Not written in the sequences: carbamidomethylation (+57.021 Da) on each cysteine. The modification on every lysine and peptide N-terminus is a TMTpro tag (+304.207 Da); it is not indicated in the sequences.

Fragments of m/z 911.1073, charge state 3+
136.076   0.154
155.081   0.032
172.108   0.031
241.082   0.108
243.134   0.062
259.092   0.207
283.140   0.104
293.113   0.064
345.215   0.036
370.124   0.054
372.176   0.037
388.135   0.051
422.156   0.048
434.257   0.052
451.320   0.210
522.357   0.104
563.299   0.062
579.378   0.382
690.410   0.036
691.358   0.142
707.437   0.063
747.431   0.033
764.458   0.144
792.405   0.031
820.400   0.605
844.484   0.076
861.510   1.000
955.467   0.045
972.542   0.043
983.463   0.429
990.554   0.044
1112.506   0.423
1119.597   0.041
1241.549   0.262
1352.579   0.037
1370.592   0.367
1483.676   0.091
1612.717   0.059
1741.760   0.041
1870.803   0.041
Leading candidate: EEQEYEEELEEEPGQGAK, probability 0.99
Modifications: only the fixed ones; Precursor error: -0.2 ppm
Peak labels: {"Y immonium": 136.08, "internal PG": 155.08, "internal EE-H2O": 241.08, "internal EL": 243.13, "internal EE": 259.09, "internal PGQ": 283.14, "internal EY": 293.11, "internal EEE-H2O": 370.12, "internal EEL": 372.18, "internal EEE": 388.14, "internal EYE": 422.16, "b1": 434.26, "y1": 451.32, "y2": 522.36, "b2": 563.30, "y3": 579.38, "y4-NH3": 690.41, "b3": 691.36, "y4": 707.44, "y5-NH3": 747.43, "y5": 764.46, "a4": 792.41, "b4": 820.40, "y6-NH3": 844.48, "y6": 861.51, "a5": 955.47, "y7-H2O": 972.54, "b5": 983.46, "y7": 990.55, "b6": 1112.51, "y8": 1119.60, "b7": 1241.55, "b8-H2O": 1352.58, "b8": 1370.59, "b9": 1483.68, "b10": 1612.72, "b11": 1741.76, "b12": 1870.80}

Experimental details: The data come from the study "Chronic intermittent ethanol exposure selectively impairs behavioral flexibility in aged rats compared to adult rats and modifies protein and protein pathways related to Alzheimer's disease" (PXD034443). The sample originates from Rattus norvegicus. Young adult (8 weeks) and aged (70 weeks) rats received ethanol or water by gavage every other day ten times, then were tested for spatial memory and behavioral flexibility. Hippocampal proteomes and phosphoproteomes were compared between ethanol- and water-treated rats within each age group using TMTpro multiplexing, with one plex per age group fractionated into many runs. Sample details: material: hippocampus; time: young adult (8 weeks old at start); tmt mix: ethanol gavage and water gavage rats; fraction: 20. Digestion of the proteins employed trypsin. Acquired on Q Exactive HF.